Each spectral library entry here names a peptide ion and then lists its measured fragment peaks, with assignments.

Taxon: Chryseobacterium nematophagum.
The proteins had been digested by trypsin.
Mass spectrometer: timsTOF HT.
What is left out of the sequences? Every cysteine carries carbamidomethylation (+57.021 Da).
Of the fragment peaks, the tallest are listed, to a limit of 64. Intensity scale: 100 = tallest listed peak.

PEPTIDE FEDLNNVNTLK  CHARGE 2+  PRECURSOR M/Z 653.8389
249.120 6
249.125 11 a2
277.119 9 b2
392.146 44 b3
475.282 14
475.292 14 y4
477.239 8 a4
505.227 7 b4
553.271 6
557.276 7
566.256 6
572.801 21
574.354 22 y5
575.281 8
576.276 9
617.788 9
618.297 9
635.822 8
636.327 8
645.828 23
645.846 9
648.296 9
675.372 6
676.386 10
688.401 28 y6
698.257 7
716.286 6 b6-NH3
721.347 9
742.336 14
768.379 6
768.402 6
785.414 14 y7-NH3
789.479 8
790.384 10
794.404 6
802.442 90 y7
803.428 24
812.415 7
820.413 13
820.431 8
880.502 6
904.519 8
915.523 40 y8
919.412 6
919.439 24
919.456 10
948.476 13
1012.519 11
1029.519 9
1030.556 100 y9
1047.556 12
1066.502 23
1123.591 10
1141.590 8 y10-H2O
1143.544 6 b10-NH3
1159.588 23 y10
1159.603 9
1176.582 8
1194.600 16
1272.611 11
1306.579 7
1306.727 7
1307.640 33
1307.689 49
Certainty: near certain, 99%